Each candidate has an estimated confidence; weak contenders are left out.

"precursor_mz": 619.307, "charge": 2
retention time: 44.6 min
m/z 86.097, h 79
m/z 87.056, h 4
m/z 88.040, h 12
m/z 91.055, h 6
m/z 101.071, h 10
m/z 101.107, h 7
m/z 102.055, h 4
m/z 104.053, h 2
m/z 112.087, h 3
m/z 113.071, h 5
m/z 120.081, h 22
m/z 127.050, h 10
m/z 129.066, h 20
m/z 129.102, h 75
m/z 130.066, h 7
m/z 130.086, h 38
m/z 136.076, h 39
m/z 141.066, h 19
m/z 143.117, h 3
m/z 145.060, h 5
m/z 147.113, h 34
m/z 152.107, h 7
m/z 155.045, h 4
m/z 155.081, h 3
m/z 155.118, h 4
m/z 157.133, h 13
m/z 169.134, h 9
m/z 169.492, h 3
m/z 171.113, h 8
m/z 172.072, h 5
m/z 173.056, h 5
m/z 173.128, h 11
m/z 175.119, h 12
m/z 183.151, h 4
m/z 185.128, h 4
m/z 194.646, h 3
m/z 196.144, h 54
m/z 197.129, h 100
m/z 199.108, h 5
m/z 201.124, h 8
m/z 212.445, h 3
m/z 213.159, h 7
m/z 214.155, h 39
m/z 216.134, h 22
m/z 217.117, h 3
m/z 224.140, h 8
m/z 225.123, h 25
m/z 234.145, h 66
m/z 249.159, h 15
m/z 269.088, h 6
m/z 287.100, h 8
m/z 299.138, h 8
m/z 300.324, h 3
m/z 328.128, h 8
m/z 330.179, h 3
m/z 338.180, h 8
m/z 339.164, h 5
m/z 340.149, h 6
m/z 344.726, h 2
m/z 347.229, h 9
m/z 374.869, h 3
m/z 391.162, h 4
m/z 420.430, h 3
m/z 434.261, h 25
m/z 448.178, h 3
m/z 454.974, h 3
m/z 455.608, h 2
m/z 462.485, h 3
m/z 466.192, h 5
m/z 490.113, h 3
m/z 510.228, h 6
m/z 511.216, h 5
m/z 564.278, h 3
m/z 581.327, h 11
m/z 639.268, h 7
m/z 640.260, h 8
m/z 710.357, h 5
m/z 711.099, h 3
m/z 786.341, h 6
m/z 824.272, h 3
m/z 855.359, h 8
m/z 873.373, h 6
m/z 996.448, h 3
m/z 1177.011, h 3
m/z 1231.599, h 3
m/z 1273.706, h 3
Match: QLDGNEFSISK 99%
Chemical formula: C53H84N14O20
Calculated monoisotopic mass: 1236.5986 Da
Explained intensity: 56%
Backbone bonds with an ion: 5 of 10
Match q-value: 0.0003
Species: Priestia megaterium
Measured neutral mass: 1236.599 Da
Peaks accounted for: imm L/I 86.10, imm N 87.06, imm D 88.04, a1 101.07, imm K 101.11, imm E 102.06, imm F 120.08, y1-18 129.10, y1-17 130.09, internal DG-28 145.06, y1 147.11, internal GN 172.07, internal DG 173.06, internal SI-28 173.13, internal SI 201.12, a2 214.16, y2-18 216.13, y2-17 217.12, b2-18 224.14, b2-17 225.12, y2 234.15, internal DGN 287.10, b3-18 339.16, b3-17 340.15, y3 347.23, internal NEF 391.16, y4 434.26, b5-18 510.23, b5-17 511.22, y5 581.33, b6-18 639.27, b6-17 640.26, b7-18 786.34, b8-18 873.37

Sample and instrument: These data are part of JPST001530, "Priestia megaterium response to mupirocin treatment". The sample was prepared from Priestia megaterium NBRC 15308 = ATCC 14581. Experimental condition: strain: NBRC 15308 (ATCC 14581). enzyme=trypsin. For these measurements the instrument was Q Exactive.